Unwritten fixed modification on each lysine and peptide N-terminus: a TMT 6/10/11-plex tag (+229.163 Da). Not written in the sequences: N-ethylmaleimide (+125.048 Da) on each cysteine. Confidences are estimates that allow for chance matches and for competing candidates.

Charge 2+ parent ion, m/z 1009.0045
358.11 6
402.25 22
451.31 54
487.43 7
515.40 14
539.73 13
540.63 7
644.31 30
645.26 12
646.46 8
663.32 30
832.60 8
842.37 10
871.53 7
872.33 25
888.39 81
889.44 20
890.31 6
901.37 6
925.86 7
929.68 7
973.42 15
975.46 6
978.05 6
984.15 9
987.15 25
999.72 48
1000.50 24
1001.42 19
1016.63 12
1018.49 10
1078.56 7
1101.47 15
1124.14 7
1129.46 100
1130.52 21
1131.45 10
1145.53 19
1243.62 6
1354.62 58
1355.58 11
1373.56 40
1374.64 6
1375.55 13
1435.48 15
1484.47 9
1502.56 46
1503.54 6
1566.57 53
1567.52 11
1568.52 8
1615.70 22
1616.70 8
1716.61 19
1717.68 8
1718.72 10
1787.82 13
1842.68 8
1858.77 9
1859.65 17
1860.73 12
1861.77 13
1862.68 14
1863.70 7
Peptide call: ATIECEQPQPDLYR 99%
Modified residues: only the fixed ones | Molecular formula: C85[13C]4H138N21[15N]O29S | Monoisotopic mass: 2015.9825 Da | Mass error: +5.9 ppm | Explained intensity: 69% | Bonds covered: 10 of 13 | Observed mass: 2015.994 Da | Order taken from the database: P8-Q9, P10-D11, L12-Y13
Fragment annotation: 1129.46 b7 | 888.39 y7 | 1354.62 b9 | 451.31 y3 | 1566.57 b11 | 999.72 precursor-18^2 | 1502.56 y11 | 1373.56 y10 | 644.31 b4 | 663.32 y5 | 872.33 b5 | 1615.70 y12 | 402.25 b2 | 1130.52 b7 M+1 | 889.44 y7 M+1 | 1001.42 b6 | 1716.61 y13 | 1145.53 y9 | 973.42 a6 | 1101.47 a7 | 515.40 b3 | 1016.63 y8 | 1567.52 b11 M+1 | 1842.68 b13 | 1616.70 y12 M+1 | 1717.68 y13 M+1 | 487.43 a3 | 1374.64 y10 M+1 | 1503.54 y11 M+1

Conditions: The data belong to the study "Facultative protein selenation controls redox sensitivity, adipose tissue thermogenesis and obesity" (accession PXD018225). Sample source (organism): Mus musculus. Enzyme used for proteolysis: trypsin. Instrument: LTQ Orbitrap Velos; fragmentation: CID. Fragment tolerance: 0.5 m/z.